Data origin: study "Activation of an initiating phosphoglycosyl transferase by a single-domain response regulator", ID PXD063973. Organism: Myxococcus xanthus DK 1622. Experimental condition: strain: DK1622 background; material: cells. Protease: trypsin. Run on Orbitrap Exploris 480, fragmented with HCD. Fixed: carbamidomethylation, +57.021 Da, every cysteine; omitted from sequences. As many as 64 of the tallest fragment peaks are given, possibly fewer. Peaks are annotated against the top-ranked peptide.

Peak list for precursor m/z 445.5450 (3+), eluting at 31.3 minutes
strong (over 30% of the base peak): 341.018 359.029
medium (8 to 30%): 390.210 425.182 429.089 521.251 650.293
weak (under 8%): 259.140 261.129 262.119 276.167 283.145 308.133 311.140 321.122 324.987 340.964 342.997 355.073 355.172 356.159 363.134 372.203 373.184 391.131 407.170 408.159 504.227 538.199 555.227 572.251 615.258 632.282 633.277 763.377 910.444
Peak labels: y2 276.17, y3 390.21, y4 521.25, y4++ 261.13, y5 650.29, y6 763.38, y7 910.44, b2 262.12, b3 425.18, b4 572.25, y2-NH3 259.14, y3-H2O 372.20, y3-NH3 373.18, y4-NH3 504.23, y5-H2O 632.28, b3-H2O 407.17, b3-NH3 408.16, b4-NH3 555.23
Best hit: NFYFLEMNTR
Conf.: 99%
Calculated mass: 1333.6125 Da
Cleavages seen: 7 of 9
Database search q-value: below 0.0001
Protein: Propionyl-CoA carboxylase, alpha subunit (pccA, Q1DDA2)